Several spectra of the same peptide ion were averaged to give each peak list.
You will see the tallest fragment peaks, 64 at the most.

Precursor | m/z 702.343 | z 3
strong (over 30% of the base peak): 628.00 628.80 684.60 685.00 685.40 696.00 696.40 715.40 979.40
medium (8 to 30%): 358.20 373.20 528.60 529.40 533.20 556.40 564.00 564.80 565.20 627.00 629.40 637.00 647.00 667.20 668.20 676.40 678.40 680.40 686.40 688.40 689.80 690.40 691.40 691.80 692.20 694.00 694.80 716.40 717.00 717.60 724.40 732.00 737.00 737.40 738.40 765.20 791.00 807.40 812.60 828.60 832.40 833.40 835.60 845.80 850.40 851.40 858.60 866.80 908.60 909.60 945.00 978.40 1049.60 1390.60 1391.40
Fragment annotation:
m/z 373.20: y3 +TPR
m/z 715.40: y7
m/z 358.20: y7++
m/z 828.60: y8 +L
m/z 628.00: y12++
m/z 684.60: y13++ +L
m/z 945.00: y17++
m/z 737.40: b6
m/z 850.40: b7 +L
m/z 978.40: b8 +Q
m/z 1049.60: b9 +A
m/z 1390.60: b12 +NNL
m/z 696.00: b12++
m/z 866.80: b16++
m/z 832.40: b7-H2O
m/z 908.60: b17-H2O++
m/z 716.40: y7 iso1
m/z 851.40: b7 iso1
m/z 1391.40: b12 iso1
Interpretation: SEYEDILQANNLPSSATPR
Reliability: 0.90
Chemical formula: C89H141N25O34 | Calculated monoisotopic mass: 2104.0073 Da | Intensity explained: 36% | Order not fixed by the main ion series: S1-E2, Y3-I6, P13-A16, T17-R19

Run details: Sample source (organism): Danio rerio. Tandem mass spectra were obtained by CID. Fragment masses are of low resolution, good to about 0.5 m/z.